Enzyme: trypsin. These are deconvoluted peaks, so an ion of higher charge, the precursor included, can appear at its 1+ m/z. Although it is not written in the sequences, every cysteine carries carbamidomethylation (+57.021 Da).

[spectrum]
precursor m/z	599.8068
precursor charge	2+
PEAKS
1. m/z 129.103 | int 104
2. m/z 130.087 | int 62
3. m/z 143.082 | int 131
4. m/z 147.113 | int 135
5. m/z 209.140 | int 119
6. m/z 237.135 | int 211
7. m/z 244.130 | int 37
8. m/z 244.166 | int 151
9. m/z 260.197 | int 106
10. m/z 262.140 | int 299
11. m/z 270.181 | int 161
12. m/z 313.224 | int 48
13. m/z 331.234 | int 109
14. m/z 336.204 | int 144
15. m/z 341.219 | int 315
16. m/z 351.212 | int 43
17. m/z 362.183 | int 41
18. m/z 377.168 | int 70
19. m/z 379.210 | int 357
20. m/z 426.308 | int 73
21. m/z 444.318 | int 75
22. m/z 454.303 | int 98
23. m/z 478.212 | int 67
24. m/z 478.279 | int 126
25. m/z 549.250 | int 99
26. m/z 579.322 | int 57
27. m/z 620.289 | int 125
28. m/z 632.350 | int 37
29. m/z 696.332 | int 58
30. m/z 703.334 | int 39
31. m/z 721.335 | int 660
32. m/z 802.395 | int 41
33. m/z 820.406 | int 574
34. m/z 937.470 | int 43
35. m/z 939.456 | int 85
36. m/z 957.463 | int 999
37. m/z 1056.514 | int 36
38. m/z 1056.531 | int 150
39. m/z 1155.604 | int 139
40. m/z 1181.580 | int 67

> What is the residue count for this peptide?
11 residues.

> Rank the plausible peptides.
(+43.01)-VVHVTAATDDK 90%

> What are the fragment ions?
129.103 = y1-H2O+, 130.087 = y1-NH3+, 143.082 = b1+, 147.113 = y1+, 209.140 = internal-VH-CO, 237.135 = internal-VH, 244.130 = y2-H2O+, 262.140 = y2+, 336.204 = internal-VHV, 351.212 = a3+, 377.168 = y3+, 379.210 = b3+, 478.212 = y4+, 478.279 = b4+, 549.250 = y5+, 579.322 = b5+, 620.289 = y6+, 632.350 = b6-H2O+, 703.334 = y7-H2O+, 721.335 = y7+, 802.395 = y8-H2O+, 820.406 = y8+, 937.470 = b9+, 939.456 = y9-H2O+, 957.463 = y9+, 1056.531 = y10+

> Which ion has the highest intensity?
At m/z 957.463 the ion is y9+, which denotes the last 9 residues (HVTAATDDK), charge 1+.

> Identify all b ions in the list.
b1, b3, b4, b5 and b9.